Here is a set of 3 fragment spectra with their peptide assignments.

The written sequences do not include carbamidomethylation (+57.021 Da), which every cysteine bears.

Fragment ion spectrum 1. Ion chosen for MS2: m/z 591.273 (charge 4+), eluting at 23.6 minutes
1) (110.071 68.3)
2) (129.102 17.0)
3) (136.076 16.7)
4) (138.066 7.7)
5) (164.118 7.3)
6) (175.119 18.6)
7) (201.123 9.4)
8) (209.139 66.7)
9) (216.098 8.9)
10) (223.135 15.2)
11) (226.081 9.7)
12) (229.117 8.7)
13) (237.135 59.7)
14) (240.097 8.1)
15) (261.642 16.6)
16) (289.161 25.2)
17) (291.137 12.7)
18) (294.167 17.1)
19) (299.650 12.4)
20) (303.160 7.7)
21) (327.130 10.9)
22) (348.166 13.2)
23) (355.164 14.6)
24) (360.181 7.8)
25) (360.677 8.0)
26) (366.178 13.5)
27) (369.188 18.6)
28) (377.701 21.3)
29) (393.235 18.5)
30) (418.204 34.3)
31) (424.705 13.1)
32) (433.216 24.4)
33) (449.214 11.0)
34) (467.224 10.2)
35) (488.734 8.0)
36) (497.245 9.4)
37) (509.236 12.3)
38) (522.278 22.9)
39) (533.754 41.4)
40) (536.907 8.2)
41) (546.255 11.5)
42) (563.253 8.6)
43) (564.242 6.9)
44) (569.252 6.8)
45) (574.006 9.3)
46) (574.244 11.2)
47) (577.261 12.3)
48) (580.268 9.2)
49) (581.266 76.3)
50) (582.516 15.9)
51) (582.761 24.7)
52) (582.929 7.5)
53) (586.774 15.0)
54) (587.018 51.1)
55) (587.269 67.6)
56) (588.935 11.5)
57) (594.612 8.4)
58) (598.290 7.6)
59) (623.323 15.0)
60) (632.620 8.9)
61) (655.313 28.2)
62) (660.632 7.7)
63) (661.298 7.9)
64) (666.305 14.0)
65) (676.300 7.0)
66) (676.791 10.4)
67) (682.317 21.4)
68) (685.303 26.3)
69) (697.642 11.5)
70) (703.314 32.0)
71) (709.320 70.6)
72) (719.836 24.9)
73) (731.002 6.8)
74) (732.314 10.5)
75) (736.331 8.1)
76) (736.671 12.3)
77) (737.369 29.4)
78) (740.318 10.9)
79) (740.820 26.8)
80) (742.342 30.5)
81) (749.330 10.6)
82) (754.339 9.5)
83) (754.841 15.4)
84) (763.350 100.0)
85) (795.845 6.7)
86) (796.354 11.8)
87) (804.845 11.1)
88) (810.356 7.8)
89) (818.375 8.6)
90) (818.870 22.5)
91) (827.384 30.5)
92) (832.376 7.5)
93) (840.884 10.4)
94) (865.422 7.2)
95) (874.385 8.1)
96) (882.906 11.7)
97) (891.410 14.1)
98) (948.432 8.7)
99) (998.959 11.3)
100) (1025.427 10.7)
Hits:
- RHVETNQQSEKDNNTYENR [good]
Peaks accounted for: y4 581.266, H immonium 110.071, precursor-NH3 4+ 13C 587.269, internal-HV-CO 209.139, internal-HV 237.135, precursor-NH3 4+ 587.018, y3 418.204, b6 737.369, y12-NH3 2+ 740.820, y11 2+ 685.303, y2 289.161, b7 2+ 433.216, b4 522.278, y5 682.317, y1 175.119, b6 2+ 369.188, b3 393.235, b2 294.167, Y immonium 136.076, b4 2+ 261.642, precursor-H2O 4+ 586.774, b5 623.323, b15 2+ 891.410, internal-HVE 366.178, internal-HVE-H2O 348.166, b7-NH3 2+ 424.705, y4 2+ 291.137, y9 2+ 577.261, y6 796.354, y13-NH3 2+ 804.845, y12-H2O 2+ 740.318, y8 1025.427, y12 2+ 749.330, y11-NH3 2+ 676.791, b14 2+ 840.884, internal-HVET 467.224, b8 2+ 497.245, internal-VE-CO 201.123, internal-TN 216.098, internal-VE 229.117, y4-H2O 563.253, b15 3+ 594.612, b6-NH3 2+ 360.677, b8-NH3 2+ 488.734, b6-H2O 2+ 360.181, b5-H2O 2+ 303.160, b14-NH3 2+ 832.376, b7 865.422, y11-H2O 2+ 676.300, y4-NH3 564.242

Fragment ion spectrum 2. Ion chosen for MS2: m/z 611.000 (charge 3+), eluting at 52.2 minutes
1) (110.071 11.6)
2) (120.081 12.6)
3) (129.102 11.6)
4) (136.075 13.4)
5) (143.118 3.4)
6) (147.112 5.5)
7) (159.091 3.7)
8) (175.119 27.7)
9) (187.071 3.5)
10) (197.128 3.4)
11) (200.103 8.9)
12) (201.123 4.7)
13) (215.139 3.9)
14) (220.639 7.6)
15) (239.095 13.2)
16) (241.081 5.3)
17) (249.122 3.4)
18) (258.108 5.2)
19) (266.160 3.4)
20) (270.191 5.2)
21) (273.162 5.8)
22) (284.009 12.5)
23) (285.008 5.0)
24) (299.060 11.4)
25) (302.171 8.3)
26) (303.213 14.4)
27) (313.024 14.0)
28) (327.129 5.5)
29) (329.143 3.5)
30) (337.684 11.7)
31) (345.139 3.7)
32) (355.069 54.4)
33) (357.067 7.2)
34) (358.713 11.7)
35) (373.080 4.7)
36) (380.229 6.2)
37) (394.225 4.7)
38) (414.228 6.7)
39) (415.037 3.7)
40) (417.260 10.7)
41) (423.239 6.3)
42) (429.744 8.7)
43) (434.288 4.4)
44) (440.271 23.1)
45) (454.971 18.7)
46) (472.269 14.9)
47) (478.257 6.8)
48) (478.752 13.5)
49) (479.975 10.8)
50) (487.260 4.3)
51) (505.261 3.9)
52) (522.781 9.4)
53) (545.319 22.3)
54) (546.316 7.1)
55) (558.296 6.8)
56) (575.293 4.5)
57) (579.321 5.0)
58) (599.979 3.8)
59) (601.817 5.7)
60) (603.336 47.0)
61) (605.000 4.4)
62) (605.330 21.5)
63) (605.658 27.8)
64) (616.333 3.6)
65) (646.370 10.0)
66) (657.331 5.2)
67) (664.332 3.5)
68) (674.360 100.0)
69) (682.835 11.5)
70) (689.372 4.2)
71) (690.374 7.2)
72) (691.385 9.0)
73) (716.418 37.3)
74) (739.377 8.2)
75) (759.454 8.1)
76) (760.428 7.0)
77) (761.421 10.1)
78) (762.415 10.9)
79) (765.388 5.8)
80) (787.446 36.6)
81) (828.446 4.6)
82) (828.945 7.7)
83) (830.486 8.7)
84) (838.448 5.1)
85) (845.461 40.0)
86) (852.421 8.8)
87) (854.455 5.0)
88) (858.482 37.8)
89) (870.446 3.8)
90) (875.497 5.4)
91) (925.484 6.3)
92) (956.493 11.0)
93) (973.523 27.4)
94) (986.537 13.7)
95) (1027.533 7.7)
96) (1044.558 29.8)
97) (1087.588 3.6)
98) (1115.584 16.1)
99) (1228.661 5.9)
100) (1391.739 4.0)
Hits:
- RIFQEIAQELYHKR [firm]
Peaks accounted for: b5 674.360, y4 603.336, y6 845.461, b7 858.482, y5 716.418, b6 787.446, y8 1044.558, y1 175.119, y7 973.523, y3 440.271, b4 545.319, precursor-NH3 3+ 605.330, b9 1115.584, y2 303.213, b8 986.537, y7-NH3 2+ 478.752, Y immonium 136.075, F immonium 120.081, b5 2+ 337.684, y5 2+ 358.713, H immonium 110.071, y7-NH3 956.493, b3 417.260, a5 646.370, y8 2+ 522.781, internal-AQ 200.103, a7 830.486, b7 2+ 429.744, y4 2+ 302.171, a6 759.454, y8-NH3 1027.533, b13 2+ 828.945, y3 2+ 220.639, y7-H2O 2+ 478.257, b9 2+ 558.296, y6-H2O 2+ 414.228, y6 2+ 423.239, b10 1228.661, b4 2+ 273.162, internal-QE 258.108, b2 270.191, b5-NH3 657.331, y9 2+ 579.321, b6 2+ 394.225, precursor-H2O 3+ 605.000, y7 2+ 487.260, b11 1391.739, a9 1087.588, internal-AQE 329.143, internal-HK 266.160

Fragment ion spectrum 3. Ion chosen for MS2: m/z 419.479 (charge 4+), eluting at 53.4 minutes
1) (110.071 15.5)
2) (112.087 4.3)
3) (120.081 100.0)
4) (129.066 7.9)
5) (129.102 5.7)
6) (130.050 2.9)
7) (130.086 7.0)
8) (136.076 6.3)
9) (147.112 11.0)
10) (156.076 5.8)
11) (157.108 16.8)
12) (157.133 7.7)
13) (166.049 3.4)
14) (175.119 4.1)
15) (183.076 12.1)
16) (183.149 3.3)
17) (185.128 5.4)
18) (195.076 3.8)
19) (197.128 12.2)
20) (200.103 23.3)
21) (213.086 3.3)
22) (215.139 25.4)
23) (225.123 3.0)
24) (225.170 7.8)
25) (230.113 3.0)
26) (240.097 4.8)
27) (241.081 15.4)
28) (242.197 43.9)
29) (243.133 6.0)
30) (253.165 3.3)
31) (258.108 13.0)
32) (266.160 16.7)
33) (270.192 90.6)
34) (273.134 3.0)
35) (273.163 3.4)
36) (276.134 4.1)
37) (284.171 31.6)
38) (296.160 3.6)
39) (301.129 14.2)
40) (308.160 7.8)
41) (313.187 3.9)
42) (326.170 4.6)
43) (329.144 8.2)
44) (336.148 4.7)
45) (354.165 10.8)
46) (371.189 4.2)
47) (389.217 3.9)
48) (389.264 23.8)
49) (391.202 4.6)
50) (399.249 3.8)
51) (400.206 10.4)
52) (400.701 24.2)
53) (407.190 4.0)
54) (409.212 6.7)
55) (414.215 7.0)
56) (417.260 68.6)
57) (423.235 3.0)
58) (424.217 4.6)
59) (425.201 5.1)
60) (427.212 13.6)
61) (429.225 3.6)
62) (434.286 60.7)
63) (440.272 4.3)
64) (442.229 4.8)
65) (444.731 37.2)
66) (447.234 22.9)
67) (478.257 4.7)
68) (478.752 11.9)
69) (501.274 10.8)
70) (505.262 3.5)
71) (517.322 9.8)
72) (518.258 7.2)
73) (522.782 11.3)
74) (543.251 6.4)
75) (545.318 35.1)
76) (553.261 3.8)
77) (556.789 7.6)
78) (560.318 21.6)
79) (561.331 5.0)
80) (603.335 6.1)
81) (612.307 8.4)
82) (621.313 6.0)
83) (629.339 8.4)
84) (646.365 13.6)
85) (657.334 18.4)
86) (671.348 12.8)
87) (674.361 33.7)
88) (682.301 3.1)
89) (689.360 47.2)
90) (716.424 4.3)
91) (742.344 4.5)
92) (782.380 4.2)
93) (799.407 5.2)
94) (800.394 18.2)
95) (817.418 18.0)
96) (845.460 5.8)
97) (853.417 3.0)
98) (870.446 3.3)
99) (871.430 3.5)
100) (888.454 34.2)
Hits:
- RIFQEIAQELYHK [firm]
Peaks accounted for: F immonium 120.081, b2 270.192, b3 417.260, y5 689.360, a2 242.197, y7 2+ 444.731, b4 545.318, y7 888.454, b5 674.361, y2 284.171, internal-EI-CO 215.139, y6-NH3 2+ 400.701, a3 389.264, internal-AQ 200.103, y3 447.234, y4 560.318, b5-NH3 657.334, y6-NH3 800.394, y6 817.418, y2-H2O 266.160, H immonium 110.071, internal-YH 301.129, a5 646.365, internal-QE 258.108, y5-H2O 671.348, y1 147.112, y8 2+ 501.274, y6-H2O 2+ 400.206, a4 517.322, internal-AQE 329.144, internal-IA-CO 157.133, y9-H2O 2+ 556.789, internal-IFQE 518.258, internal-LYH 414.215, y1-NH3 130.086, y6 2+ 409.212, internal-ELYH 543.251, Y immonium 136.076, y10-NH3 2+ 621.313, internal-EI 243.133, y1-H2O 129.102, internal-IA 185.128, y6-H2O 799.407, internal-QE-H2O 240.097, internal-QEIA 442.229, R-NH3 immonium 112.087, internal-QEI 371.189, internal-FQ 276.134, internal-IFQ 389.217, internal-IAQ 313.187, b3-H2O 399.249, y3-H2O 429.225, y7-NH3 871.430, b4 2+ 273.163, y7-H2O 870.446, b2-NH3 253.165, internal-QE-CO 230.113, internal-YH-CO 273.134, internal-EI-H2O 225.123

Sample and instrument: Sampled organism(s): Homo sapiens. The peptides come from proteins digested with trypsin. Fragmentation technique: HCD.